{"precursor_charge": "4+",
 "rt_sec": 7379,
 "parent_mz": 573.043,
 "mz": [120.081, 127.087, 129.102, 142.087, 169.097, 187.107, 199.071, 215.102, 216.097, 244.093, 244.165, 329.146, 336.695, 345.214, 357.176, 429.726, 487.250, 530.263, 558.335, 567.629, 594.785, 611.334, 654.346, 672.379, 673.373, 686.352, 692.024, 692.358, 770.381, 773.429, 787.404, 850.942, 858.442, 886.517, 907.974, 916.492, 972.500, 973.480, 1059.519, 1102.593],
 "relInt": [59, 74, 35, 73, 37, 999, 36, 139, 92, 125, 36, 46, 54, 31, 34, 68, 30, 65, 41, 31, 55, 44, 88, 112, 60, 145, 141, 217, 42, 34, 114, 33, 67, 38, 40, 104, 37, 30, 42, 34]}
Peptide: DVNELLR(+0.98)FIESNADNGRTPK
Match probability: 0.60
Alternatives: DVN(+0.98)ELLRFIESNADNGRTPK [0.10]; DVNELLRFIESNADNGRTPK with an M+1 precursor [0.05]
Assignments, taking the likeliest candidate: 120.081 imm F; 129.102 y1-18; 187.107 a2; 215.102 b2; 216.097 int. NE-28; 244.093 int. NE; 244.165 y2; 329.146 b3; 336.695 y6^2; 345.214 y3; 357.176 int. NEL; 429.726 y8^2; 530.263 y10^2; 558.335 y5; 594.785 y11^2; 611.334 y16^3; 654.346 y17^3; 672.379 y6; 692.358 y18^3; 770.381 y7-17; 787.404 y7; 850.942 y15-18^2; 858.442 y8; 907.974 y16-17^2; 916.492 y16^2; 972.500 y9; 1059.519 y10

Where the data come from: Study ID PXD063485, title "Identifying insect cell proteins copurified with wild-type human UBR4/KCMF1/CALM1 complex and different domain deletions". Sampled organism(s): Trichoplusia ni. Experimental condition: strain: High Five cells; material: purified recombinant human UBR4/KCMF1/CALM1 complex with copurified insect proteins; extract: HisTrap affinity and size-exclusion purification. Digested with trypsin. Acquisition: HCD on Orbitrap Exploris 480.